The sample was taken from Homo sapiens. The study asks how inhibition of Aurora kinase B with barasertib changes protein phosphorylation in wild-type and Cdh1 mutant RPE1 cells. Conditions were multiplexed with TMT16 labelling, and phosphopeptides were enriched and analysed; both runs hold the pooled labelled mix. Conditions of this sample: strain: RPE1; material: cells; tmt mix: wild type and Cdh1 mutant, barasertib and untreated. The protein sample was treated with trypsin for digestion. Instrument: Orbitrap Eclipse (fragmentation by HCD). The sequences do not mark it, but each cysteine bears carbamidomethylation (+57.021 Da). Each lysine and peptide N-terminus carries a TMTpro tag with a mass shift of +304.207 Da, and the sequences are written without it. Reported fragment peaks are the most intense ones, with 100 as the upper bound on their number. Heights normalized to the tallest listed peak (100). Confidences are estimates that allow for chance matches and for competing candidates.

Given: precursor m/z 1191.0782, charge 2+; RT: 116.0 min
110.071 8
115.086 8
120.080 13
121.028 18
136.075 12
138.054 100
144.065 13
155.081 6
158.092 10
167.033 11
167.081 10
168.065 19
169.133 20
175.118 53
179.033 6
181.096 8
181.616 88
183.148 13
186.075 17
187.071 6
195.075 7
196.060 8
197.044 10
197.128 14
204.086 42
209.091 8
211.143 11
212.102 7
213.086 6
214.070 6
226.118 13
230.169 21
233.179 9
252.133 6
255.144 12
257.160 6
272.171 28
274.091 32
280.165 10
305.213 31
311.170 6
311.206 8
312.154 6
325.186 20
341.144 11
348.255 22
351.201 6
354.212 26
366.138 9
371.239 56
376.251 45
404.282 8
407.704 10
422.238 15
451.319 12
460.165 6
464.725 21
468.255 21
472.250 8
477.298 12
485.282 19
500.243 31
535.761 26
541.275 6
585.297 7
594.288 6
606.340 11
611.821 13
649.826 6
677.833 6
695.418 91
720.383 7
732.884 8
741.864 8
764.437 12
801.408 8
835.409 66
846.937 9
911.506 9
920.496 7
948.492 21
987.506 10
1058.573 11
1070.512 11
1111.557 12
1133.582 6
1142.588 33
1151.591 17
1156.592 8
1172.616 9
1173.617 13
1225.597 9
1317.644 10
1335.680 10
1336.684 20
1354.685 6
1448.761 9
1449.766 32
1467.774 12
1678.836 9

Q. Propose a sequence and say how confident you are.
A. ATENDIYNFFS[Phospho]PLNPVR
Reliability: confident

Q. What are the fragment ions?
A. 120.08 = immonium F, 136.08 = immonium Y, 158.09 = y1-NH3, 175.12 = y1, 257.16 = y2-NH3, 305.21 = cleaved tag, 311.17 = int NPV, 325.19 = int PLN, 348.26 = a1, 354.21 = y3-NH3, 371.24 = y3, 376.25 = b1, 422.24 = int PLNP, 460.17 = int TEND, 468.26 = y4-NH3, 477.30 = b2, 485.28 = y4, 606.34 = b3, 695.42 = y6, 720.38 = b4, 764.44 = y7-H3PO4, 835.41 = b5, 911.51 = y8-H3PO4, 920.50 = a6, 948.49 = b6, 1058.57 = y9-H3PO4, 1111.56 = b7, 1172.62 = y10-H3PO4, 1173.62 = y10-H3PO4 isotope, 1225.60 = b8, 1335.68 = y11-H3PO4, 1448.76 = y12-H3PO4

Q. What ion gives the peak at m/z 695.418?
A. It is y6 at m/z 695.418: the last 6 residues (PLNPVR), charge 1+.

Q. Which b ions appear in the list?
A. b1, b2, b3, b4, b5, b6, b7 and b8.

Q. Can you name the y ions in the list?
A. y1, y3, y4 and y6.